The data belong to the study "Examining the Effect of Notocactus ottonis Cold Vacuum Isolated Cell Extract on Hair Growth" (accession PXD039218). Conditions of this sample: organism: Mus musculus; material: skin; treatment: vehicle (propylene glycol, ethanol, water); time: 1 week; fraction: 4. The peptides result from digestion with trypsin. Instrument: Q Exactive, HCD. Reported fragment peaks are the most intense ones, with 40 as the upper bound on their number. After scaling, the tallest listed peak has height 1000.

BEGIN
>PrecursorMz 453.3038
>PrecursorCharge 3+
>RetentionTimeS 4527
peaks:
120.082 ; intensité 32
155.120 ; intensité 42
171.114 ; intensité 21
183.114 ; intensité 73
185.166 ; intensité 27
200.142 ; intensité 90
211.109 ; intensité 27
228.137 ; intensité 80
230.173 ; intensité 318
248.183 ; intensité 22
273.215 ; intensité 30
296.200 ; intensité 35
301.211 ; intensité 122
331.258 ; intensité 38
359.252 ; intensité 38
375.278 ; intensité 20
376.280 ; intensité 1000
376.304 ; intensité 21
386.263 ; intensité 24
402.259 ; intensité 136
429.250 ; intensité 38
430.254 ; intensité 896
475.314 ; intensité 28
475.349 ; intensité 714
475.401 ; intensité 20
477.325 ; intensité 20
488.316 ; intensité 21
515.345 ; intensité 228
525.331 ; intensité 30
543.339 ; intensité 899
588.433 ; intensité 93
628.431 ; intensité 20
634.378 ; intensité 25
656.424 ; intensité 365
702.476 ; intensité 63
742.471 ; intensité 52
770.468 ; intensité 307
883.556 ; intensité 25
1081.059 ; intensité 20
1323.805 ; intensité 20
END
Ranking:
* (+229.16)-AEILNLVK(+229.16) (prob. 99%)
Modifications: a TMT 6/10/11-plex tag on the N-terminus and a TMT 6/10/11-plex tag on K8; Formula: C57[13C]8H114N12[15N]2O16; Intensity explained: 91%; Cleavages seen: 7 of 7; From protein: Collagen alpha-3(VI) chain (Col6a3, E9PWQ3); Precursor neutral mass: 1356.890 Da; Order not fixed by the main ion series: none
Fragment ions:
- 376.280: y1
- 543.339: b3
- 430.254: b2
- 475.349: y2
- 656.424: b4
- 230.173: cleaved tag
- 770.468: b5
- 515.345: a3
- 402.259: a2
- 301.211: b1
- 588.433: y3
- 200.142: internal LN-CO
- 228.137: internal LN
- 702.476: y4
- 742.471: a5
- 359.252: y1-NH3
- 273.215: a1
- 525.331: b3-H2O
- 883.556: b6
- 628.431: a4